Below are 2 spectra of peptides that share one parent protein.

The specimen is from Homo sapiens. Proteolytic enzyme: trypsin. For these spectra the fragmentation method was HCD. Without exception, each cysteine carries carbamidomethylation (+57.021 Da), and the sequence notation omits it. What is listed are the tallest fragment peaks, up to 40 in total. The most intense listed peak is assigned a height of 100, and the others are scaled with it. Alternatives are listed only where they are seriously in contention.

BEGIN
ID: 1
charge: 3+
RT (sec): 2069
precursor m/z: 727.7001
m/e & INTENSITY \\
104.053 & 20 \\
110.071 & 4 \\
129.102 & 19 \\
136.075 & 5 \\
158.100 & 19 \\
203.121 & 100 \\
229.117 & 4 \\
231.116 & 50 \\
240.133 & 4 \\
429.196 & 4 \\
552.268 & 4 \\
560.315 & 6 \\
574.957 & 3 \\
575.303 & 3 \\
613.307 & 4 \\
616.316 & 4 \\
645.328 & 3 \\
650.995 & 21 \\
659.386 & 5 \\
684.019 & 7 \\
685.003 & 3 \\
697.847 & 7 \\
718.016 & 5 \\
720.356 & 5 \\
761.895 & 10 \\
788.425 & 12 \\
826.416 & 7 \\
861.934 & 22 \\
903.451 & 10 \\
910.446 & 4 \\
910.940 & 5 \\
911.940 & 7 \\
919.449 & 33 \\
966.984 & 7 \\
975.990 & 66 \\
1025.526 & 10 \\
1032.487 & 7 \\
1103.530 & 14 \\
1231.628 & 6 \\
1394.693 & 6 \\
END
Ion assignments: [(560.315, "y4"), (659.386, "y5"), (788.425, "y6"), (903.451, "y7"), (1032.487, "y8"), (1103.530, "y9"), (552.268, "y9^2+"), (1231.628, "y10"), (616.316, "y10^2+"), (1394.693, "y11"), (697.847, "y11^2+"), (761.895, "y12^2+"), (826.416, "y13^2+"), (861.934, "y14^2+"), (919.449, "y15^2+"), (975.990, "y16^2+"), (650.995, "y16^3+"), (1025.526, "y17^2+"), (684.019, "y17^3+"), (231.116, "b2"), (575.303, "b10^2+"), (129.102, "y1-H2O"), (910.446, "y15-H2O^2+"), (910.940, "y15-NH3^2+"), (966.984, "y16-H2O^2+"), (203.121, "a2"), (229.117, "internal-LD"), (429.196, "internal-LDAE"), (104.053, "imm. M"), (136.075, "imm. Y")]
Top candidate: MVLDAEKYKAEDEVQREK
How sure: 0.99

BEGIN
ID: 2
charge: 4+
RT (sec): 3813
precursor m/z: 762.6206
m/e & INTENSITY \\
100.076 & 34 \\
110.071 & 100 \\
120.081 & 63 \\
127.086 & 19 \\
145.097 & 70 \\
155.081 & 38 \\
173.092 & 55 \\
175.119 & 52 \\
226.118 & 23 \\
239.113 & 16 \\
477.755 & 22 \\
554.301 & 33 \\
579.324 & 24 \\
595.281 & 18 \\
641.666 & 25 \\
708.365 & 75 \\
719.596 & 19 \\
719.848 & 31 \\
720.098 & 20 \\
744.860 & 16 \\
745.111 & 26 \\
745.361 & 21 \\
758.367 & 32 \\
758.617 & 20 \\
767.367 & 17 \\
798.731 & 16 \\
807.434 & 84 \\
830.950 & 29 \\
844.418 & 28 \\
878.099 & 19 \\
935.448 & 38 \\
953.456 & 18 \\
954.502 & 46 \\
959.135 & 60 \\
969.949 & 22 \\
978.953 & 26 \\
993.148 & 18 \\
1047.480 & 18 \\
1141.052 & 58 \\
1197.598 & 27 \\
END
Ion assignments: [(175.119, "y1"), (579.324, "y4"), (708.365, "y5"), (807.434, "y6"), (954.502, "y7"), (477.755, "y7^2+"), (830.950, "y13^2+"), (554.301, "y13^3+"), (641.666, "y15^3+"), (1141.052, "y19^2+"), (1197.598, "y20^2+"), (798.731, "y20^3+"), (844.418, "y21^3+"), (878.099, "y22^3+"), (959.135, "y25^3+"), (719.596, "y25^4+"), (744.860, "y26^4+"), (173.092, "b2"), (767.367, "b8"), (978.953, "b19^2+"), (1047.480, "b20^2+"), (155.081, "b2-H2O"), (226.118, "b3-H2O"), (969.949, "b19-H2O^2+"), (145.097, "a2"), (758.367, "prec-NH3^4+"), (239.113, "internal-TH"), (110.071, "imm. H"), (120.081, "imm. F"), (719.848, "y25^4+ M+1"), (720.098, "y25^4+ M+2"), (745.111, "y26^4+ M+1"), (745.361, "y26^4+ M+2"), (758.617, "prec-NH3^4+ M+1")]
Top candidate: ATAGDTHLGGEDFDNRLVSHFVEEFKR
How sure: 0.99

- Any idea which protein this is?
  Heat shock 70 kDa protein 1-like (HSPA1L, P34931).

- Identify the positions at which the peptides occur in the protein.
  ATAGDTHLGGEDFDNRLVSHFVEEFKR (223-249), MVLDAEKYKAEDEVQREK (520-537).

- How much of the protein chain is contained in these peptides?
  45 out of 641 residues (7%).